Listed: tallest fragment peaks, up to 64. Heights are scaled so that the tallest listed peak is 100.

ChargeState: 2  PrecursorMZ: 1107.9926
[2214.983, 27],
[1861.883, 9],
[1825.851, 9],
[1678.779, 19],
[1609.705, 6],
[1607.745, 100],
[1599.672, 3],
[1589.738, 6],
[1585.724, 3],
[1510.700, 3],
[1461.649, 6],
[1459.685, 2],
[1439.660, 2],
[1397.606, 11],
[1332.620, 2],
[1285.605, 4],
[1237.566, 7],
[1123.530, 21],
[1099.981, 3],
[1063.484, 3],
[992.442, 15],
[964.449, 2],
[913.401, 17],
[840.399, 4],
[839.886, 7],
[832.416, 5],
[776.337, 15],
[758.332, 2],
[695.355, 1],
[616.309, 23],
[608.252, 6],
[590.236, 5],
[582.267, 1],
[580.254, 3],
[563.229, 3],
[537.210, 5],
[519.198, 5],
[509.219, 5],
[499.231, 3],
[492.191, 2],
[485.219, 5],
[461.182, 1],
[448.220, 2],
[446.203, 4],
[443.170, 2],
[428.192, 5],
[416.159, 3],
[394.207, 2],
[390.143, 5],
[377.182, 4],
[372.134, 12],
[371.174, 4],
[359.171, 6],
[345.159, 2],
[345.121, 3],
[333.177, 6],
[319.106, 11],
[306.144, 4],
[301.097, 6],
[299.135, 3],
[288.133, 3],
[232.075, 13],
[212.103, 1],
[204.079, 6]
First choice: C(cam)ASAFAPIC(cam)NPIHC(cam)PWGEK
Match probability: 99%
Runners-up: none found
Modifications: carbamidomethylation on C1, carbamidomethylation on C9 and carbamidomethylation on C14; Chemical formula: C97H143N27O27S3; Monoisotopic mass: 2213.9809 Da; Matched intensity: 79%; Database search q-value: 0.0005; Species: Nematostella vectensis; Measured neutral mass: 2213.971 Da; Order not shown by the fragments: C1-A2, P11-I12, P15-W16, G17-K19
Matched peaks:
204.079,a2
212.103,int. NP
232.075,b2
288.133,int. SAF-H2O
301.097,b3-H2O
306.144,int. SAF
319.106,b3
333.177,y3
371.174,int. PIC(cam)
372.134,b4-H2O
377.182,int. ASAF
390.143,b4
485.219,int. PIC(cam)N
509.219,a5
519.198,b5-H2O
537.210,b5
580.254,a6
582.267,int. PIC(cam)NP
590.236,b6-H2O
608.252,b6
616.309,y5
695.355,int. PIC(cam)NPI
758.332,y6-H2O
776.337,y6
839.886,y14++
913.401,y7
1123.530,y9
1237.566,y10
1397.606,y11
1439.660,b13
1510.700,y12
1589.738,y13-H2O
1599.672,b14
1607.745,y13
1678.779,y14
1825.851,y15
2214.983,parent

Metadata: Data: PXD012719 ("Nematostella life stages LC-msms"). Source organism: Nematostella vectensis. Protease for the digest: trypsin. Analysis was carried out on Q Exactive. Fragment m/z values are singly charged equivalents where a charge could be assigned, and as recorded otherwise.